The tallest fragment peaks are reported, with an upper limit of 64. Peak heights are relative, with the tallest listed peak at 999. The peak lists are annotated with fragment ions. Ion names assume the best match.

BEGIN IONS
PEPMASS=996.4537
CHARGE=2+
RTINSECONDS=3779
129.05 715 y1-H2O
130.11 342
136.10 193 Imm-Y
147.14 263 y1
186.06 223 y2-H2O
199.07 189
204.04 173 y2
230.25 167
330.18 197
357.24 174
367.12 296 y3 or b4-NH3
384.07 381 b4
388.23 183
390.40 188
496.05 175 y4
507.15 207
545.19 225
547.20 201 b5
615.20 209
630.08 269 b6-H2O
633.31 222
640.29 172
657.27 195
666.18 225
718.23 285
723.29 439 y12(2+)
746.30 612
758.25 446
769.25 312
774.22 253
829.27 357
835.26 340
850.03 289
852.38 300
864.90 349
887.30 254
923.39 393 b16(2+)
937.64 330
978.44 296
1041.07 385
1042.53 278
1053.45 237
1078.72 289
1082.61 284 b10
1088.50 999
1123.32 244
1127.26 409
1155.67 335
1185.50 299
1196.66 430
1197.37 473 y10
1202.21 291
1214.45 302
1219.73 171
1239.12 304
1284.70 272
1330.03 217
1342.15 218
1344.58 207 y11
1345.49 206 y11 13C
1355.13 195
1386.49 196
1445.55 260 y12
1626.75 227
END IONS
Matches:
1. [Gln->pyro-Glu]-QGSQYTFSSIEREEYGK	98%
Formula: C87H126N22O32
Calculated monoisotopic mass: 1990.8909 Da
Mass error: +1.0 ppm
Measured neutral mass: 1990.893 Da
Residues whose order the peaks leave open: Q1-Q4, S8-I10, E11-E13, E14-Y15

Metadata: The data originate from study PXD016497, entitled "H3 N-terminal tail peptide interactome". The sample is from Xenopus laevis. Experimental condition: material: egg extract; extract: biotinylated H3.3 N-terminal tail peptide pull-down, streptavidin beads. Peptides were produced with trypsin as the protease. Data were collected with HCD fragmentation on Orbitrap Fusion. The fragment scans are low resolution (about ±0.5 m/z).